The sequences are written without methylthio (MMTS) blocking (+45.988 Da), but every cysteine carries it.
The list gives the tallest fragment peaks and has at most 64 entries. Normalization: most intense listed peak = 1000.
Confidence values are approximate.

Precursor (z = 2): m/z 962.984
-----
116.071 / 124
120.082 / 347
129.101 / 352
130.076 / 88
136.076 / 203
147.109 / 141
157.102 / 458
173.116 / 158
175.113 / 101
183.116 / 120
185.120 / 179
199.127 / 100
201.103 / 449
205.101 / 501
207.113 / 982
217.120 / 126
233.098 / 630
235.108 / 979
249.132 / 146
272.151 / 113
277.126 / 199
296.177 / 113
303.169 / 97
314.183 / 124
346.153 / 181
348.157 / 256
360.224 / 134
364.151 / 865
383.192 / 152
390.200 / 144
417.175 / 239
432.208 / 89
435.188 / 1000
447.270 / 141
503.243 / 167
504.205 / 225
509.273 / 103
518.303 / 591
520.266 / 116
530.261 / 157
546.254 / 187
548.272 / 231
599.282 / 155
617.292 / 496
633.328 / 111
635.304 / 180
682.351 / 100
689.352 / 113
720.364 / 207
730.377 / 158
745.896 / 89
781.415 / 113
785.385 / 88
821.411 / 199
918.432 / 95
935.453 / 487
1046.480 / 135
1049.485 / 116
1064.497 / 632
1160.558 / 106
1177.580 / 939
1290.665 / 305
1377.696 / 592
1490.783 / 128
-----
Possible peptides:
#1 SFEALSILENTSDASGRK	0.99
Mods: none | Explained intensity: 65% | Bonds covered: 13 of 17 | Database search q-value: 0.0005 | Observed mass: 1923.953 Da
Labelled peaks: Imm-F = 120.082, y1-H2O = 129.101, a2 = 207.113, b2 = 235.108, int(FEA) = 348.157, b3 = 364.151, b4-H2O = 417.175, b4 = 435.188, y4 = 447.270, y5 = 518.303, b5-H2O = 530.261, b5 = 548.272, b6-H2O = 617.292, y6 = 633.328, b6 = 635.304, y13++ = 689.352, y7 = 720.364, b7-H2O = 730.377, y14++ = 745.896, y15++ = 781.415, y8 = 821.411, y9-NH3 = 918.432, y9 = 935.453, y10-H2O = 1046.480, y10 = 1064.497, y11-NH3 = 1160.558, y11 = 1177.580, y12 = 1290.665, y13 = 1377.696, y14 = 1490.783

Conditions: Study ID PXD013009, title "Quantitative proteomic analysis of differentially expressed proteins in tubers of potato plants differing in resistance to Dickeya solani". Source species: Solanum tuberosum. The sample: material: tuber tissue. Digest: trypsin. The instrument was Q Exactive.